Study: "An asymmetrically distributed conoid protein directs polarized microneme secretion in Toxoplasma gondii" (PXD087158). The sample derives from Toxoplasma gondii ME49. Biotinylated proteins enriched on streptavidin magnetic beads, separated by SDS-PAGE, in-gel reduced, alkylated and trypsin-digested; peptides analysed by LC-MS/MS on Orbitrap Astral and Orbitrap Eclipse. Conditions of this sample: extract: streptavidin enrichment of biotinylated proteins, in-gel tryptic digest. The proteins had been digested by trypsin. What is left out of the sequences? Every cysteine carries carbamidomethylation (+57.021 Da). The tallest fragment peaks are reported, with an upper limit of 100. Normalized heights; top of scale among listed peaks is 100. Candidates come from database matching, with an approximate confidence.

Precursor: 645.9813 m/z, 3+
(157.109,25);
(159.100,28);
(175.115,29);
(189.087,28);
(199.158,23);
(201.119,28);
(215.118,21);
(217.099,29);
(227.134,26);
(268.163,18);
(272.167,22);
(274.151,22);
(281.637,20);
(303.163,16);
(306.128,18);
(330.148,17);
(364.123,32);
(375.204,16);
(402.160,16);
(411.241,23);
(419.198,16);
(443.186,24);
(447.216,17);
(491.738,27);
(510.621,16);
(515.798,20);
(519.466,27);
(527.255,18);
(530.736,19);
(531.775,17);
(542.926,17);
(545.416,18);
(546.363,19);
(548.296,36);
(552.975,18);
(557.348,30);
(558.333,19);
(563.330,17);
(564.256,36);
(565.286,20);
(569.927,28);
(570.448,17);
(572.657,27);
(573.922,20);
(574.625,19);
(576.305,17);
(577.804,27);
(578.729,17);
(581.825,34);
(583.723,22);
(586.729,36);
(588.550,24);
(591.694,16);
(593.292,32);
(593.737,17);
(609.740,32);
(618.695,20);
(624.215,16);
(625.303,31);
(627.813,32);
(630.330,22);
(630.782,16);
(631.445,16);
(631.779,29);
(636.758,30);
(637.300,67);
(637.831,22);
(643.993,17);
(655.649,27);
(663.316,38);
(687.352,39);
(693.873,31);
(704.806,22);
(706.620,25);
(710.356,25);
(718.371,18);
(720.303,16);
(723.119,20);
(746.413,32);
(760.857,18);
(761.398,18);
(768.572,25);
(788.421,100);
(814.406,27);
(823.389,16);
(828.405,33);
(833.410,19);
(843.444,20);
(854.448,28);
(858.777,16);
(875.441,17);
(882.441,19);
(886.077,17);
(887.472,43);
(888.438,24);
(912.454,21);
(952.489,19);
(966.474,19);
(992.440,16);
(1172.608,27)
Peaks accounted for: 411.241 is y3 | 687.352 is y5 | 887.472 is y7 | 1172.608 is y10 | 693.873 is y12++ | 364.123 is b3 | 157.109 is y1-H2O | 577.804 is y10-H2O++ | 189.087 is a2
Proposed peptide: SEM(+15.99)WLTGDIVTFEHVR
Confidence: 90%
Modifications: oxidation on M3
Calculated mass: 1934.9196 Da
Precursor mass error: +1.2 ppm
Matched intensity: 11%
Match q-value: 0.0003
Protein's organism: Toxoplasma gondii
Measured neutral mass: 1934.922 Da
Order taken from the database: S1-M3, L5-T6, G7-I9, V10-T11, F12-E13, H14-R16